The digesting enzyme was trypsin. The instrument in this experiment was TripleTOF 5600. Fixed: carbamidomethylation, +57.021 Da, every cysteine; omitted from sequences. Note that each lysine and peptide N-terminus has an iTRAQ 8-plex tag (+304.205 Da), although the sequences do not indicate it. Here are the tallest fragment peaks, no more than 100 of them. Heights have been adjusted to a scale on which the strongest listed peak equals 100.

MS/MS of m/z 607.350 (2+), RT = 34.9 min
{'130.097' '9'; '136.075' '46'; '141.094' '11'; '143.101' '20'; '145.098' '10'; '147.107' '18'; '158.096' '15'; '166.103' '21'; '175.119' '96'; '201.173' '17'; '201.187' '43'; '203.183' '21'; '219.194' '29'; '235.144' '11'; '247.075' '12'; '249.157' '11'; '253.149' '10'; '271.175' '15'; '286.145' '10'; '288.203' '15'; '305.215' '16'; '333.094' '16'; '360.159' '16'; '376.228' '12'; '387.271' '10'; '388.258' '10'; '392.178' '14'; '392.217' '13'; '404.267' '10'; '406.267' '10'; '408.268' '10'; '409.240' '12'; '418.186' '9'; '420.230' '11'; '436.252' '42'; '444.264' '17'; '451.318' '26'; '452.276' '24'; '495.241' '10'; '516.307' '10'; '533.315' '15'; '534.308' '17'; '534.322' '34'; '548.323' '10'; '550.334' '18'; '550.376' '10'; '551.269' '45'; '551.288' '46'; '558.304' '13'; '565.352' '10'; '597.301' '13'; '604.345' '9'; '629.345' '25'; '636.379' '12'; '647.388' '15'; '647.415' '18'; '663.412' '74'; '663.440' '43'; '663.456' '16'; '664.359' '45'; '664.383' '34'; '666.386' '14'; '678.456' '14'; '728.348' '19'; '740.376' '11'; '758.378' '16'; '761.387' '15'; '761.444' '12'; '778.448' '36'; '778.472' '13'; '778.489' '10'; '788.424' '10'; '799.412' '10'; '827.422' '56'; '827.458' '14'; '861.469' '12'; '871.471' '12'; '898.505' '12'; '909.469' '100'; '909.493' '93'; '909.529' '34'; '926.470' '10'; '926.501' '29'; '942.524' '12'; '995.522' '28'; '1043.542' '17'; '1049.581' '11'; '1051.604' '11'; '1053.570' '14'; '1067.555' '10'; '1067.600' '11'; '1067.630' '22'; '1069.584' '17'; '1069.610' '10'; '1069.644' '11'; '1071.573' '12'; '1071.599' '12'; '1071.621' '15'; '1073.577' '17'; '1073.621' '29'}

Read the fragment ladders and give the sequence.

Precursor m/z = 607.350, charge = 2+, neutral mass = 1212.685 Da.

y series (read from the C-terminus; start 19.018, water plus a proton):
y1 175.119: +156.101 = R
y2 288.203: +113.084 = L/I
y3 387.271: +99.068 = V
y4 550.334: +163.063 = Y
y5 663.412: +113.078 = L/I
y6 778.448: +115.036 = D
Last y ion to whole peptide (MH+): 435.24 = M with the terminal +304.21

b ladder from the N-terminus, baseline proton = 1.007:
b1 436.252: +435.245 = M with the terminal +304.21
b2 551.288: +115.036 = D
b3 664.359: +113.071 = L/I
b4 827.422: +163.063 = Y
b5 926.501: +99.079 = V
MH+ - H2O - last b ion: 269.18 = possibly L/I + R (order not shown)

Assigned peptide MDLYVLR, theoretical mass 1212.684 Da. Telling L from I takes more than these masses.

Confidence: 99%
Marked peaks:
* 175.12 = y1 +R
* 288.20 = y2 +L
* 387.27 = y3 +V
* 550.33 = y4 +Y
* 663.41 = y5 +L
* 778.45 = y6 +D
* 436.25 = b1 +M
* 551.29 = b2 +D
* 664.36 = b3 +L
* 827.42 = b4 +Y
* 926.50 = b5 +V
* 271.18 = y2-NH3
* 533.32 = y4-NH3
* 636.38 = a3
* 898.51 = a5
* 392.18 = int(DLY)
* 136.08 = Y immonium
* 305.22 = intact tag